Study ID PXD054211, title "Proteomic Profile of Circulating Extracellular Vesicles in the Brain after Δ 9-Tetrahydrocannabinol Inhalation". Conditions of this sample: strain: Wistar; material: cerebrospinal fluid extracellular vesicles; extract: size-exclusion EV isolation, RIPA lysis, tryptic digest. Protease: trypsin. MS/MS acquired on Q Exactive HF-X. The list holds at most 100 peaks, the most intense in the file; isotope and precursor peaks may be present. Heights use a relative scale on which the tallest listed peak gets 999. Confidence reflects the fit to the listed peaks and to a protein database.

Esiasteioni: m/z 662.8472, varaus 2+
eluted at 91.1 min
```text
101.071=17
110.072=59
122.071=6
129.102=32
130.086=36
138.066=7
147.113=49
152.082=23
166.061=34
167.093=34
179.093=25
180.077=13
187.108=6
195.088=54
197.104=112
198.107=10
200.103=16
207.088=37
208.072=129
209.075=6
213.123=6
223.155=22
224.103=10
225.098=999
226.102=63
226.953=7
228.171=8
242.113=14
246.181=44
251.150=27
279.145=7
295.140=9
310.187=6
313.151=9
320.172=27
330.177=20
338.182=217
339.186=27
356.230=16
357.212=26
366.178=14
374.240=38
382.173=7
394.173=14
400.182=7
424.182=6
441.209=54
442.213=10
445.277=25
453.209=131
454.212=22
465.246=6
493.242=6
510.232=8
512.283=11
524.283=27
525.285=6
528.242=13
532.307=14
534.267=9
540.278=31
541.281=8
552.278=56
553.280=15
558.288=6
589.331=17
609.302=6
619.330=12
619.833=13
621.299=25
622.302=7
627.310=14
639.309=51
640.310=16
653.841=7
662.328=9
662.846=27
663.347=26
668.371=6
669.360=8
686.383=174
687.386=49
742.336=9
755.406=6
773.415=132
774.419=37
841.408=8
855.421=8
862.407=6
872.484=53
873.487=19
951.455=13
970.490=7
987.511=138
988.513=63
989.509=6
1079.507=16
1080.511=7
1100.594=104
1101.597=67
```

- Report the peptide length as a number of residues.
  The peptide is 13 residues long.

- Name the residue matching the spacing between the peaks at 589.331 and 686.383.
  A difference of 97.052 is observed; it matches proline (P), residue mass 97.053.

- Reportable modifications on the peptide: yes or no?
  No reportable modification.

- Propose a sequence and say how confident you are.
  SHIDVSPGSAQVK - 99%

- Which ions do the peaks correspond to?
  b2 = 225.098; b3 = 338.182; y7 = 686.383; y10 = 987.511; y8 = 773.415; b4 = 453.209; a2 = 197.104; y11 = 1100.594; y11 M+1 = 1101.597; b2 M+1 = 226.102; y10 M+1 = 988.513; H immonium = 110.072; b5 = 552.278; internal PGSAQ = 441.209; y9 = 872.484; b6 = 639.309; y7 M+1 = 687.386; y1 = 147.113; y2 = 246.181; y3 = 374.240; b2-H2O = 207.088; y8 M+1 = 774.419; y1-NH3 = 130.086; y1-H2O = 129.102; internal PGSAQV = 540.278; b3-H2O = 320.172; precursor++ = 662.846; internal HI = 251.150; a5 = 524.283; b3 M+1 = 339.186; precursor++ M+1 = 663.347; y3-NH3 = 357.212; y4 = 445.277; b6-H2O = 621.299; internal HI-CO = 223.155; b4 M+1 = 454.212; y9 M+1 = 873.487; Q immonium = 101.071; y6 = 589.331; b11 = 1079.507; y3-H2O = 356.230; b6 M+1 = 640.310; internal AQ = 200.103; b5 M+1 = 553.280; y5 = 532.307; internal SPG = 242.113; internal HID = 366.178; b10 = 951.455; y12++ M+1 = 619.833; y12++ = 619.330; internal PGSAQ M+1 = 442.213; a2 M+1 = 198.107; internal SPG-H2O = 224.103; b5-H2O = 534.267; internal PGSA = 313.151; y7-NH3 = 669.360; y2-H2O = 228.171; internal PGSAQV M+1 = 541.281; b11 M+1 = 1080.511; y10-NH3 = 970.490; precursor-H2O++ = 653.841; b6-H2O M+1 = 622.302; a3 = 310.187; internal HIDV = 465.246; y8-H2O = 755.406; a5 M+1 = 525.285; y7-H2O = 668.371; y10 M+2 = 989.509; b9-H2O = 862.407; internal VS = 187.108